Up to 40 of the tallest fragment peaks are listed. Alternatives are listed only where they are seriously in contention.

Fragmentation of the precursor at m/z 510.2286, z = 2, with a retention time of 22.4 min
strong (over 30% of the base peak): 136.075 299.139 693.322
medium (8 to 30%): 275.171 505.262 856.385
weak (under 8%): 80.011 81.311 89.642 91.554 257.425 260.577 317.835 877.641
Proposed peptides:
1. YYGMTEAGK (confidence 99%)
Molecular formula: C45H66N10O15S | Matched intensity: 81% | Backbone bonds with an ion: 4 of 8 | Source protein: Probable cinnamyl alcohol dehydrogenase 9 (CAD9, P42734) | Taxon: Arabidopsis thaliana | Residues whose order the peaks leave open: G3-M4, T5-E6, A7-K9
Peaks accounted for:
- imm. Y, 136.08
- y7+, 693.32
- a2+, 299.14
- y5+, 505.26
- y3+, 275.17
- y8+, 856.39

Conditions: Sample species: Arabidopsis thaliana. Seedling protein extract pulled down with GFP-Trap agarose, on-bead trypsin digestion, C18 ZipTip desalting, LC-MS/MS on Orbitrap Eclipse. The sample: material: seedlings; time: 1 week old; genotype: wild type; treatment: GFP-Trap pull-down; extract: GFP-Trap immunoprecipitate, on-bead digest. Digestion: trypsin. For these measurements the instrument was Orbitrap Eclipse and fragmentation was done by HCD.